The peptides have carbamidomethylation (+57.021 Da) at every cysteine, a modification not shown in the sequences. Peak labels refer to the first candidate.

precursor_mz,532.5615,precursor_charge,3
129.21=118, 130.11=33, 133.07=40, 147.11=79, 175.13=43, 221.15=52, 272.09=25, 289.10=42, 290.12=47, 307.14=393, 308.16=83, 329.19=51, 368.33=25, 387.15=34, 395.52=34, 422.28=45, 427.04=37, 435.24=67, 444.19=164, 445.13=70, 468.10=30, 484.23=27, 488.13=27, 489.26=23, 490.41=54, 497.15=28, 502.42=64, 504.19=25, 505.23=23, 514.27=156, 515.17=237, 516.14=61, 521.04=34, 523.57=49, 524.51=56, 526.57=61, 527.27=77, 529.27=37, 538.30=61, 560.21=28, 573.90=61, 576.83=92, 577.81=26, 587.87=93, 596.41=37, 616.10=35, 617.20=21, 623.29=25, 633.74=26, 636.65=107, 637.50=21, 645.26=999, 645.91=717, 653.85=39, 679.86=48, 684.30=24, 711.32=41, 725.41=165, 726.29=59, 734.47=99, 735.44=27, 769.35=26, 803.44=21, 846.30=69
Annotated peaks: 147.11 [y1], 307.14 [y2], 422.28 [y3], 576.83 [y10++], 329.19 [b3], 616.10 [b6], 587.87 [b11++], 645.26 [b12++], 725.41 [b13++], 129.21 [a1 or y1-H2O], 444.19 [b4 or b8++], 636.65 [b12-H2O++ or b12-NH3++]
Proposed sequence: RGDDGDRDSTVDCK
Match probability: 99%
Modified residues: only the fixed ones; Error: -0.9 ppm; Backbone bonds with an ion: 6 of 13; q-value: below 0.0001; Protein: Cullin-7 (Cul7, Q8VE73); Position in protein: 47-60; Taxon: Mus musculus; Residues whose order the peaks leave open: R1-D3, G5-D6, R7-V11

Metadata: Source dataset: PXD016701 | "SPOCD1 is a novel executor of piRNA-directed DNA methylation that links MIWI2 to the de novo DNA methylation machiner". Sampled organism(s): Mus musculus. The study asks how the piRNA-guided protein MIWI2 directs de novo DNA methylation of young transposable elements in male foetal germ cells. Anti-HA affinity purifications from foetal testes of mice carrying HA-tagged SPOCD1 were compared with the same purification from wild-type testes to find SPOCD1-associated proteins, with lysates treated with benzonase. Enzyme: trypsin. Mass spectrometer: Orbitrap Fusion Lumos. Fragmentation method: HCD. Fragment tolerance: 0.5 m/z.